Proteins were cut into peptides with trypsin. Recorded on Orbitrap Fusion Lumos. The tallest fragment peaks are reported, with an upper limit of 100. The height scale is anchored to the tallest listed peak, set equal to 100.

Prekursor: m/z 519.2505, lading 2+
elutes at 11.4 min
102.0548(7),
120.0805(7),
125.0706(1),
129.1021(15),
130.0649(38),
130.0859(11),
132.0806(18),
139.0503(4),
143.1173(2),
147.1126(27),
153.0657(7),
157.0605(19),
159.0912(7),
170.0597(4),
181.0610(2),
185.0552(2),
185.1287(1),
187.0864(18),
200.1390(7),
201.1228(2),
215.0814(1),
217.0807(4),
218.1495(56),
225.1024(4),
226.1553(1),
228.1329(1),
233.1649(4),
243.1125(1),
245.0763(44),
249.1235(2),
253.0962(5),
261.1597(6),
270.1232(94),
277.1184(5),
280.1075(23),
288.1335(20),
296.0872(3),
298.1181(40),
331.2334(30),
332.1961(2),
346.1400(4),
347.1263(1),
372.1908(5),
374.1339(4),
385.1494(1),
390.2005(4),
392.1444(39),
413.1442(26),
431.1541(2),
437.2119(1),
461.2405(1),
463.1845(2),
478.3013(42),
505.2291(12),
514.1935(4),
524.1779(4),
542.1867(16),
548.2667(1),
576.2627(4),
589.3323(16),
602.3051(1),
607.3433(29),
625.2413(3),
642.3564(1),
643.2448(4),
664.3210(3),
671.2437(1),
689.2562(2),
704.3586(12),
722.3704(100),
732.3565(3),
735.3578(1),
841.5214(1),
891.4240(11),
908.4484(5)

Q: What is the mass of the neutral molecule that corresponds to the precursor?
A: A neutral mass of 1036.486 Da follows from (m/z − 1.00728) × 2.

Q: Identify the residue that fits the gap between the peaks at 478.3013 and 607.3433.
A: The observed gap, 129.0420, agrees with the residue mass of glutamate (E), 129.0426.

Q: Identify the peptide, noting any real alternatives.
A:
1. EWDEFLAK	firm, 99%

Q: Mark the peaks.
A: a1 (102.0548), Imm-F (120.0805), y1-18 (129.1021), y1-17 (130.0859), y1 (147.1126), Imm-W (159.0912), LA internal (185.1287), y2-18 (200.1390), y2-17 (201.1228), DE-28 internal (217.0807), y2 (218.1495), FL-28 internal (233.1649), DE internal (245.0763), EF-28 internal (249.1235), FL internal (261.1597), EF internal (277.1184), a2 (288.1335), b2-18 (298.1181), y3 (331.2334), FLA internal (332.1961), EFL-18 internal (372.1908), DEF-18 internal (374.1339), EFL internal (390.2005), DEF internal (392.1444), b3-18 (413.1442), b3 (431.1541), EFLA internal (461.2405), y4 (478.3013), DEFL internal (505.2291), b4-18 (542.1867), y5-18 (589.3323), y5 (607.3433), b5-18 (689.2562), y6-18 (704.3586), y6 (722.3704), y7-17 (891.4240), y7 (908.4484)

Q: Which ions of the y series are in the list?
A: y1, y2, y3, y4, y5, y6 and y7.